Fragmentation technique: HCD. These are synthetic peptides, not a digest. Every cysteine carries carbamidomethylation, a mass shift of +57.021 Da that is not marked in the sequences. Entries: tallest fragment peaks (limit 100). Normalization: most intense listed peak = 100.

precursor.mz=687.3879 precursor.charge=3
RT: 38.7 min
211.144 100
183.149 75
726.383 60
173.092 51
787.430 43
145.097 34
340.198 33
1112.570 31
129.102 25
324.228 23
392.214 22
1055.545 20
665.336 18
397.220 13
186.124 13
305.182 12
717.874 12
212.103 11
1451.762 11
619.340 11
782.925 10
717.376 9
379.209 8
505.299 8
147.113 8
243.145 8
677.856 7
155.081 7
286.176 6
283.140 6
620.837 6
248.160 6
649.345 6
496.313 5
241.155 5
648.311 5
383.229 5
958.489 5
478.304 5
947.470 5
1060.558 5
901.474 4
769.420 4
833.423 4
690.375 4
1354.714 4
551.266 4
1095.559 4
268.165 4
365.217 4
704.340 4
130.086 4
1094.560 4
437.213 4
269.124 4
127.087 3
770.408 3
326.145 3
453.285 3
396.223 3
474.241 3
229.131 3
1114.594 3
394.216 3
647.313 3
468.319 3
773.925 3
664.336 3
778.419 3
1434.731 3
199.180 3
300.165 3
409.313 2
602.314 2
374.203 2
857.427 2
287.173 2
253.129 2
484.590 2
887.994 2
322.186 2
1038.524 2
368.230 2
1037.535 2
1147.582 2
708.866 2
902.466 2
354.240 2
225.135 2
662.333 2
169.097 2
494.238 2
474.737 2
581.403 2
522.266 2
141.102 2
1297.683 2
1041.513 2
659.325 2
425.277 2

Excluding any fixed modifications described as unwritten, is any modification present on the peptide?
No, none.

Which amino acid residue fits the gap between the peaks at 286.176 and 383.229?
Spacing 97.053 -> proline (P), residue mass 97.053.

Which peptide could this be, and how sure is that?
1. TALPLLPGGKGPGNPANLSGTK: 0.99

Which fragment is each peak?
147.11	y_1
248.16	y_2
305.18	y_3
392.21	y_4
505.30	y_5
619.34	y_6
690.38	y_7
787.43	y_8
394.22	y_8++
901.47	y_9
958.49	y_10
1055.55	y_11
1112.57	y_12
620.84	y_13++
1297.68	y_14
649.35	y_14++
1354.71	y_15
677.86	y_15++
1451.76	y_16
726.38	y_16++
782.93	y_17++
887.99	y_19++
173.09	b_2
286.18	b_3
383.23	b_4
496.31	b_5
129.10	y_1-H2O
130.09	y_1-NH3
287.17	y_3-H2O
374.20	y_4-H2O
602.31	y_6-NH3
769.42	y_8-H2O
770.41	y_8-NH3
1037.54	y_11-H2O
1038.52	y_11-NH3
1094.56	y_12-H2O
1434.73	y_16-NH3
717.38	y_16-H2O++
717.87	y_16-NH3++
773.93	y_17-H2O++
155.08	b_2-H2O
268.17	b_3-H2O
365.22	b_4-H2O
478.30	b_5-H2O
145.10	a_2
468.32	a_5
141.10	internal PA-CO
169.10	internal PA
183.15	internal LP-CO
186.12	internal GK
211.14	internal LP
212.10	internal NP
243.15	internal GGK
269.12	internal PGN
283.14	internal NPA
300.17	internal GGKG
324.23	internal LPL
326.15	internal GPGN
340.20	internal PGGK
396.22	internal PANL
397.22	internal PGGKG
437.21	internal PGNPA
1095.56	y_12-H2O M+1